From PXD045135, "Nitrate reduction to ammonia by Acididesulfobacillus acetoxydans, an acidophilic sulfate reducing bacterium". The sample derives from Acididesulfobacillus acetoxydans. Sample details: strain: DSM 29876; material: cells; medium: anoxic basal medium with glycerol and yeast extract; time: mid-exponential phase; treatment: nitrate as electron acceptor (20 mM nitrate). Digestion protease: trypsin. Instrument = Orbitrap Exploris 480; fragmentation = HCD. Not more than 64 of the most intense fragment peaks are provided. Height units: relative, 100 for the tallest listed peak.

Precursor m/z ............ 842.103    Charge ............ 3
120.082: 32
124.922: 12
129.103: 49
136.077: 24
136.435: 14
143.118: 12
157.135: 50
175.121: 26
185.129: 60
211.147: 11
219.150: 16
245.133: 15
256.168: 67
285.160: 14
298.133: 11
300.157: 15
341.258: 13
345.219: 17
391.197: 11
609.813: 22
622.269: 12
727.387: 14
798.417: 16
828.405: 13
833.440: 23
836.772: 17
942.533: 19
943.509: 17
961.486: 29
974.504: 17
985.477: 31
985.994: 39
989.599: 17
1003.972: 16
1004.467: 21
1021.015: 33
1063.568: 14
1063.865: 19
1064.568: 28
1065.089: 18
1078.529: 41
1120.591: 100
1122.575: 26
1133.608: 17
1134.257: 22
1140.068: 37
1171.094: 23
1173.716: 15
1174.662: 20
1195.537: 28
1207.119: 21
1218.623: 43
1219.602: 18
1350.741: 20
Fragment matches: 175.121: y1 +R, 1120.591: y10, 1021.015: y19^2, 1078.529: y20^2 +D, 185.129: b2 +IA, 256.168: b3 +A, 1140.068: b22^2, 157.135: a2, 300.157: internal ALD, 120.082: imm(F), 136.077: imm(Y)
Leading candidate: IAALDAGADDYVTKPFSMGELLAR, probability 0.90
Modifications: none; Elemental formula: C112H178N28O36S; Theoretical neutral mass: 2523.2679 Da; Bond coverage: 7 of 23; Order taken from the database: I1-A2, A6-K14, P15-L22